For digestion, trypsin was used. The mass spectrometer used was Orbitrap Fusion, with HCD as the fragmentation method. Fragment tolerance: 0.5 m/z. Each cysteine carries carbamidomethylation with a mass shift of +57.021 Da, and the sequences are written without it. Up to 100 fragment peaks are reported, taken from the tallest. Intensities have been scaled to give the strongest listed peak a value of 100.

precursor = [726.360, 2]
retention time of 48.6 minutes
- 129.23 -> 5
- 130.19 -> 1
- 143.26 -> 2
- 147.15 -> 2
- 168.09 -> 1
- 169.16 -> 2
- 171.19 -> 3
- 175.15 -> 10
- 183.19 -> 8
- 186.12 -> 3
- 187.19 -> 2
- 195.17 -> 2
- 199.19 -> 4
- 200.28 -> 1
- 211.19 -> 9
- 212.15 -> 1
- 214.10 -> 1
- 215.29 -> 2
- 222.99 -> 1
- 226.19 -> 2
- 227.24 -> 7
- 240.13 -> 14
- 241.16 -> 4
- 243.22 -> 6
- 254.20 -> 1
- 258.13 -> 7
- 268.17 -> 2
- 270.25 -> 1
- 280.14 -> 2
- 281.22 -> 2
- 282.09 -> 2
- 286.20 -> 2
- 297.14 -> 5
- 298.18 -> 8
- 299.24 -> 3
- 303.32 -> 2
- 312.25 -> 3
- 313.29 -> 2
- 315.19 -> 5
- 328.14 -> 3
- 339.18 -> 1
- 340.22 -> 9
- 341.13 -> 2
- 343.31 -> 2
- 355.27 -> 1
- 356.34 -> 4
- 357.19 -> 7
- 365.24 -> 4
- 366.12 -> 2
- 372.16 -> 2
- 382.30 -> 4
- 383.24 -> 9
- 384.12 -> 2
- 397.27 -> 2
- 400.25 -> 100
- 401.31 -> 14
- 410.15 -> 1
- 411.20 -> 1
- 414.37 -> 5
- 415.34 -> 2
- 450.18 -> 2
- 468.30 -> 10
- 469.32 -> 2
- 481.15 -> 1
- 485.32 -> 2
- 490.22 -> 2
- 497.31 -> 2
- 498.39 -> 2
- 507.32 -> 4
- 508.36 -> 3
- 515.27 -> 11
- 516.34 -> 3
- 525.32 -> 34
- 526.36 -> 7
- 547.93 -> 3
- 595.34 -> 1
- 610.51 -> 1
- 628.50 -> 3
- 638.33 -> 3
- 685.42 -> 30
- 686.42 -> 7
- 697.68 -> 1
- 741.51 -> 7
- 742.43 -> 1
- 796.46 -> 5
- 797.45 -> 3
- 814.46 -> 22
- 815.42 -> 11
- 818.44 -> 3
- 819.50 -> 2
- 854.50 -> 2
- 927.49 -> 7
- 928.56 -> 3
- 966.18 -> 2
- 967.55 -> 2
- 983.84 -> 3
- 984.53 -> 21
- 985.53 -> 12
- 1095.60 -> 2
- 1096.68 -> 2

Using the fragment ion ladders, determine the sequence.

A neutral mass of 1450.705 Da follows from the precursor at m/z 726.360 with charge 2+.

y series, C-terminal end first, starting from the mass of water plus a proton (19.018):
y1 175.15: +156.13 = R
y2 303.32: +128.17 = K/Q
y3 400.25: +96.93 = P
y4 515.27: +115.02 = D
y5 628.50: +113.23 = L/I
y6 685.42: +56.92 = G
y7 814.46: +129.04 = E
y8 927.49: +113.03 = L/I
y9 984.53: +57.04 = G
The whole peptide (MH+) lies 467.18 above the last y ion, matching a stretch that the mass alone does not identify

b series, N-terminal residue first, counted from a proton (1.007):
b2 211.19: +210.18 = a gap that fits L/I + P (order open)
b3 340.22: +129.03 = E
b4 468.30: +128.08 = K/Q
b5 525.32: +57.02 = G
b6 638.33: +113.01 = L/I

Combined: {210.18}E(K/Q)GLEGLDP(K/Q)R. These steps give only the mass of each gap. L is written for L/I.

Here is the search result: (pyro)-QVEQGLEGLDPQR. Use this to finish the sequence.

210.18 Da is (pyro)-QV, whose residues add up to 210.100.
Whole peptide: calculated 1450.705 Da, measured 1450.705.

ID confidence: confident, 99%
Identified fragments:
400.25 → y3
525.32 → b5
685.42 → y6
814.46 → y7
984.53 → y9
401.31 → y3 13C
985.53 → y9 13C
815.42 → y7 13C
515.27 → y4
175.15 → y1
468.30 → b4
340.22 → b3
383.24 → y3-NH3
211.19 → b2
183.19 → a2
686.42 → y6 13C
526.36 → b5 13C
927.49 → y8
382.30 → y3-H2O
507.32 → b5-H2O
928.56 → y8 13C
638.33 → b6
516.34 → y4 13C
312.25 → a3
628.50 → y5
384.12 → y3-NH3 13C
303.32 → y2
469.32 → b4 13C
1095.60 → y10-NH3